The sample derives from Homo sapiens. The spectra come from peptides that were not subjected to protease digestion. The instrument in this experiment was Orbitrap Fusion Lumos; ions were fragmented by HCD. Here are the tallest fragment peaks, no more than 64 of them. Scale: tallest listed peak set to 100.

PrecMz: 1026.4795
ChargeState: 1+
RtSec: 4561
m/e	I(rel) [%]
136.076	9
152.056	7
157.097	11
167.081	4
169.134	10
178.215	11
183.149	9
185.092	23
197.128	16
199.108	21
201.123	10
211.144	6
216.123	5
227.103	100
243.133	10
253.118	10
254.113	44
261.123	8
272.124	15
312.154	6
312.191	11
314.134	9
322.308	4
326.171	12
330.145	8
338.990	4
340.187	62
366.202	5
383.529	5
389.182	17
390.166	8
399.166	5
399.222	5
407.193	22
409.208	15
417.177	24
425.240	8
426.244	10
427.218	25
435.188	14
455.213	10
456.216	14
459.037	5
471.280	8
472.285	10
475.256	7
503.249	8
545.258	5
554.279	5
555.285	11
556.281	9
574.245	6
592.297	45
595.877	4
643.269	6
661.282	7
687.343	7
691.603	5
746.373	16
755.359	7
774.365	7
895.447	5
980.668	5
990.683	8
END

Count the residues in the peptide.
Residue count: 9.

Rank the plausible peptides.
SPSYPEISF (99%)

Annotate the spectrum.
imm Y: 136.076
a2+: 157.097
b2+: 185.092
y2+: 253.118
b3+: 272.124
PEI internal: 340.187
y3+: 366.202
YPE internal: 390.166
a4+: 407.193
b4-H2O+: 417.177
PEIS internal: 427.218
b4+: 435.188
YPEI internal: 503.249
y5+: 592.297
b6-H2O+: 643.269
b6+: 661.282
a7+: 746.373
y6+: 755.359
b7+: 774.365

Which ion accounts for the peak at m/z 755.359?
You are looking at y6+ at m/z 755.359, which corresponds to the last 6 residues (YPEISF), charge 1+.

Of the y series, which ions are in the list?
y2, y3, y5 and y6.